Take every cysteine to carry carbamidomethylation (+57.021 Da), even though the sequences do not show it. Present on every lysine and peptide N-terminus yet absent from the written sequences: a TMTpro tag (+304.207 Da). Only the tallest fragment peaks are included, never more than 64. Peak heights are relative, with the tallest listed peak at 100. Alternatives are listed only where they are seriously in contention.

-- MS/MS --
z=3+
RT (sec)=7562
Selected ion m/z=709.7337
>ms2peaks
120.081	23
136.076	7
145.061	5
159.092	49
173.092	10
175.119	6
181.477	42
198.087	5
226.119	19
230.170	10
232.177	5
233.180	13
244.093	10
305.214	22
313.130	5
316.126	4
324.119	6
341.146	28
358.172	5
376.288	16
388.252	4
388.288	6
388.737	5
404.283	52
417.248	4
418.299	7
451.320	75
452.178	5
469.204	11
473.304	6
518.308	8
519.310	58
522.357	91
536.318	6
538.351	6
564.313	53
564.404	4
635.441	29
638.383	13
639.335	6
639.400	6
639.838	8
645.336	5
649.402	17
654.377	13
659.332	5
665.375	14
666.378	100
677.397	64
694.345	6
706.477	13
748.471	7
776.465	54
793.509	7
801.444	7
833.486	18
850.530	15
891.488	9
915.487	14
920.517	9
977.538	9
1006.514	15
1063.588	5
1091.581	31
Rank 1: VCIVGSGNWGSAIAK
Confidence: 99%
Other contenders: n/a
Theoretical neutral mass: 2126.1803 Da
Precursor mass error: -0.5 ppm
Matched intensity: 55%
Backbone bonds with an ion: 14 of 14
Order not shown by the fragments: none
Fragment ions: 451.32 is y1+, 522.36 is y2+, 635.44 is y3+, 706.48 is y4+, 793.51 is y5+, 850.53 is y6+, 404.28 is b1+, 564.31 is b2+, 677.40 is b3+, 776.47 is b4+, 833.49 is b5+, 920.52 is b6+, 977.54 is b7+, 1091.58 is b8+, 388.25 is y5-H2O++, 376.29 is a1+, 536.32 is a2+, 649.40 is a3+, 748.47 is a4+, 1063.59 is a8+, 145.06 is int(GS), 316.13 is int(GSGN), 159.09 is immonium W, 305.21 is intact tag

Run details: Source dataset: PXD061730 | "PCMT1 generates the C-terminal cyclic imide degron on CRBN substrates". The study covers Homo sapiens and Mus musculus. Sample details: run type: fraction series; material: hippocampus; tmt channels: wild type and Crbn knockout mice (4 each); fraction: 10. The enzyme used for digestion was trypsin. Precursors were fragmented using HCD; instrument: Orbitrap Eclipse.